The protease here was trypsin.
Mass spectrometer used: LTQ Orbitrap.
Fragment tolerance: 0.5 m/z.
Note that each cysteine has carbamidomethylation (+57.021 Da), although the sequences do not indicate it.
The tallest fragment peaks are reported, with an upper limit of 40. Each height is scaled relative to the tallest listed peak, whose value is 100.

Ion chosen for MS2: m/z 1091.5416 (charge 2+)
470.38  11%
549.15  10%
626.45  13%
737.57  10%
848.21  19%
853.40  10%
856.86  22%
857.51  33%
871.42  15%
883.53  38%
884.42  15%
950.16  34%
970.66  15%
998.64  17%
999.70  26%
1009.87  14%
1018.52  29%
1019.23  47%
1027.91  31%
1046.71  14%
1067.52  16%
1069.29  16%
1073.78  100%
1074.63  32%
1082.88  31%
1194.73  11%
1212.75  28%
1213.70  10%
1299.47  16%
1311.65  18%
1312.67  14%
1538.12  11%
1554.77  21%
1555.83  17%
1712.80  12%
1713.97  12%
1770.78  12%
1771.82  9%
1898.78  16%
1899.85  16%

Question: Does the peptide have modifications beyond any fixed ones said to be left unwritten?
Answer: No, there is none to report.

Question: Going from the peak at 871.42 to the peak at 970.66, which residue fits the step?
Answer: Between the peaks lies a gap of 99.24, matching valine (V), for which the residue mass is 99.07.

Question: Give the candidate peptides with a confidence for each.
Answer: SPVADSAGWVDVDKETLQHK [confident, 99%]

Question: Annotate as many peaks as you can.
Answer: y7+ (883.53) | y17++ or b18++ (950.16) | precursor-H2O++ (1082.88) | b19++ (1018.52) | y10+ (1212.75) | y18++ (999.70) | y15++ (856.86) | y13+ (1554.77) | y15-H2O++ (848.21) | y11+ (1311.65) | y8+ (998.64) | y13+ 13C (1555.83) | b13+ (1299.47) | y17+ or b18+ (1898.78) | b11-H2O+ (1067.52) | y7+ 13C (884.42) | b10+ (970.66) | b9+ (871.42) | y11+ 13C (1312.67) | y5+ (626.45) | y15+ (1712.80) | y15+ 13C (1713.97) | b17+ (1770.78) | b5+ (470.38) | y10-H2O+ (1194.73) | y10+ 13C (1213.70) | b9-H2O+ (853.40) | b17+ 13C (1771.82)

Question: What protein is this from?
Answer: Sulfide:quinone oxidoreductase, mitochondrial (Sqor, Q9R112), residues 307 to 326.

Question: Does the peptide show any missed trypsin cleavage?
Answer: Total missed: 1 (after K14).